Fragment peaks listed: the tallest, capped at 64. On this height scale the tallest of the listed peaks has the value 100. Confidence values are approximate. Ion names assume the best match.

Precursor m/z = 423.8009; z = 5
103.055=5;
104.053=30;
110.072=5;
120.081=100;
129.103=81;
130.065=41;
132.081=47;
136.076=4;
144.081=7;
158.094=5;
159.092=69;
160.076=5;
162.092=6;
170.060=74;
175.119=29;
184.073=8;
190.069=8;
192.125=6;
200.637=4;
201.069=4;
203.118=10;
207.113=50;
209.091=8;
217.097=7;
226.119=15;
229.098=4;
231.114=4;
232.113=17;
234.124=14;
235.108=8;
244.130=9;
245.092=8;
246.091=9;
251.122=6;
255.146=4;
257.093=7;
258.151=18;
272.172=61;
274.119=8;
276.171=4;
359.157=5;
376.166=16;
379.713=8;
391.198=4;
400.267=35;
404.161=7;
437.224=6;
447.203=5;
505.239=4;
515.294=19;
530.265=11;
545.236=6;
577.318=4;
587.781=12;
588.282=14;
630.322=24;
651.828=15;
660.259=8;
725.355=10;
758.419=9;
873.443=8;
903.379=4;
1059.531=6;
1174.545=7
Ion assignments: 175.119 y1 | 272.172 y2 | 400.267 y3 | 200.637 y3^2 | 515.294 y4 | 258.151 y4^2 | 630.322 y5 | 758.419 y6 | 379.713 y6^2 | 873.443 y7 | 437.224 y7^2 | 1059.531 y8 | 530.265 y8^2 | 1174.545 y9 | 587.781 y9^2 | 651.828 y10^2 | 725.355 y11^2 | 274.119 b2 | 158.094 y1-NH3 | 255.146 y2-NH3 | 192.125 y3-NH3^2 | 207.113 internal SF-CO | 217.097 internal SF-H2O | 235.108 internal SF | 244.130 internal KD | 246.091 internal MN | 276.171 internal FK | 359.157 internal DKD | 391.198 internal FKD | 505.239 internal NFKD | 545.236 internal KDWD | 104.053 M immonium | 120.081 F immonium | 159.092 W immonium | 588.282 y9^2 isotope
Top candidate: WSFMNFKDWDKDDKPR (99%)
Calculated mass: 2113.9680 Da | Mass error: +0.1 ppm | Share of listed intensity explained: 59% | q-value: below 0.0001 | Protein's organism: Neurospora crassa | Observed mass: 2113.968 Da | Order not fixed by the main ion series: W1-S2, F3-N5

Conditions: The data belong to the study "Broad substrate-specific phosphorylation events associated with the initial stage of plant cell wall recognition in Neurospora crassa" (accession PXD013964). The specimen is from Neurospora crassa. Proteins were digested with trypsin. These spectra were measured on Q Exactive.